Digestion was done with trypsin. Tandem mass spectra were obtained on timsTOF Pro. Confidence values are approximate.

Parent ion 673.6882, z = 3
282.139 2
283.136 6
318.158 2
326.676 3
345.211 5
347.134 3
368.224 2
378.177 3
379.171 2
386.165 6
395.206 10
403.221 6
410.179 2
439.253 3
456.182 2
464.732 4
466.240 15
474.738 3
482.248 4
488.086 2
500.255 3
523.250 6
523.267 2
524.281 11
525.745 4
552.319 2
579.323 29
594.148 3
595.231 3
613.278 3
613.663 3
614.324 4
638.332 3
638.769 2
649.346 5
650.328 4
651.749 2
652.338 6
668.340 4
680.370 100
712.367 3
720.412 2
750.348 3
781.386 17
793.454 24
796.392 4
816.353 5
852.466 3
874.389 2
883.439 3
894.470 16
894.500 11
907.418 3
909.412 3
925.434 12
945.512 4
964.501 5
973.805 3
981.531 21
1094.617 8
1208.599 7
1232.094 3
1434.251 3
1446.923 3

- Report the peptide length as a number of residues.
  Number of residues: 19.

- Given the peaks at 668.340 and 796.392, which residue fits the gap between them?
  The gap comes to 128.052. The residue that fits is glutamine (Q), residue mass 128.059.

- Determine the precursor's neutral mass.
  Mass (neutral) 2018.043 Da, computed as (m/z − 1.00728) × 3.

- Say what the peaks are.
  395.21 y3 +GYR
466.24 y4 +A
579.32 y5 +L
680.37 y6 +T
793.45 y7 +I
894.50 y8 +T
981.53 y9 +S
1094.62 y10 +L
668.34 b7
796.39 b8 +Q
925.43 b9 +E
378.18 y3-NH3
964.50 y9-NH3
523.25 b6-NH3
650.33 b7-H2O
907.42 b9-H2O
386.17 int(QQE)
403.22 int(STIT)
524.28 int(PGQIQ)
652.34 int(PGQIQQ)

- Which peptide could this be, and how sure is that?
  GSPGQIQQELSTITLAGYR (confidence 0.99)

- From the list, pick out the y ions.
  y3, y4, y5, y6, y7, y8, y9 and y10.

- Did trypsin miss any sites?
  The peptide contains none.